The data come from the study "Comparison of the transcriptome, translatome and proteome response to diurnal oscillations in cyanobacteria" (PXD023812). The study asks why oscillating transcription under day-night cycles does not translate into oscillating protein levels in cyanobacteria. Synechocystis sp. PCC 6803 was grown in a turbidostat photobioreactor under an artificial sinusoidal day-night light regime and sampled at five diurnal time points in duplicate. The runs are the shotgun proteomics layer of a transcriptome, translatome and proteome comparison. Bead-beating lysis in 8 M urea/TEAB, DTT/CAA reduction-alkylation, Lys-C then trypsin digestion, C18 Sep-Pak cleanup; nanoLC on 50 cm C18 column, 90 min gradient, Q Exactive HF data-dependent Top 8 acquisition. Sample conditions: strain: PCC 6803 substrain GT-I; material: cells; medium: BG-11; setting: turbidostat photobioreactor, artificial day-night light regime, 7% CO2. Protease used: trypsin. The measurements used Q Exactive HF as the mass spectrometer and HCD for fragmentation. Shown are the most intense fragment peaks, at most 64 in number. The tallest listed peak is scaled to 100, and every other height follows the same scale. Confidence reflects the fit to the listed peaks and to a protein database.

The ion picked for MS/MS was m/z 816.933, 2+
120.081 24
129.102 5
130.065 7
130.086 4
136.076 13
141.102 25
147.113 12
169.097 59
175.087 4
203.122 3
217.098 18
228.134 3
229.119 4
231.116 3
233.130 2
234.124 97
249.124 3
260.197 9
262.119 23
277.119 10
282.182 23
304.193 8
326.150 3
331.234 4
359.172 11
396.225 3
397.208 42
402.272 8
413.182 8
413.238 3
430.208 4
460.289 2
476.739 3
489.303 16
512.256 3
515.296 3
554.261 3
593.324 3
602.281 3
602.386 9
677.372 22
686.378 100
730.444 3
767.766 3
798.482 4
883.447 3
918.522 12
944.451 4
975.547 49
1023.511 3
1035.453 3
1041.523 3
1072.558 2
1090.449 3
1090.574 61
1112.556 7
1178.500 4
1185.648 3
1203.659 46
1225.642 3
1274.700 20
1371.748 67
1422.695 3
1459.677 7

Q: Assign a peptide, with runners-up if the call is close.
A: NFPALDGTSQLSAALK
Posterior probability: 99%

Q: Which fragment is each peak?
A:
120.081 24 Imm-F
129.102 5 y1-H2O
130.065 7 ?
130.086 4 y1-NH3
136.076 13 ?
141.102 25 internal PA-CO
147.113 12 y1
169.097 59 internal PA
175.087 4 ?
203.122 3 ?
217.098 18 ?
228.134 3 ?
229.119 4 internal LD
231.116 3 ?
233.130 2 ?
234.124 97 a2
249.124 3 ?
260.197 9 y2
262.119 23 b2
277.119 10 ?
282.182 23 internal PAL
304.193 8 ?
326.150 3 ?
331.234 4 y3
359.172 11 b3
396.225 3 ?
397.208 42 internal PALD
402.272 8 y4
413.182 8 b4-NH3
413.238 3 ?
430.208 4 b4
460.289 2 ?
476.739 3 ?
489.303 16 y5
512.256 3 ?
515.296 3 ?
554.261 3 ?
593.324 3 y12-H2O^2
602.281 3 ?
602.386 9 y6
677.372 22 y14-H2O^2
686.378 100 y14^2
730.444 3 y7
767.766 3 ?
798.482 4 ?
883.447 3 ?
918.522 12 y9
944.451 4 ?
975.547 49 y10
1023.511 3 ?
1035.453 3 ?
1041.523 3 ?
1072.558 2 y11-H2O
1090.449 3 ?
1090.574 61 y11
1112.556 7 ?
1178.500 4 ?
1185.648 3 y12-H2O
1203.659 46 y12
1225.642 3 ?
1274.700 20 y13
1371.748 67 y14
1422.695 3 ?
1459.677 7 ?

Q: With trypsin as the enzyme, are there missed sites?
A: No, none.

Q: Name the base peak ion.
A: At m/z 686.378: y14^2, corresponding to the last 14 residues (PALDGTSQLSAALK), charge 2+.

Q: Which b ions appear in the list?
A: b2, b3 and b4.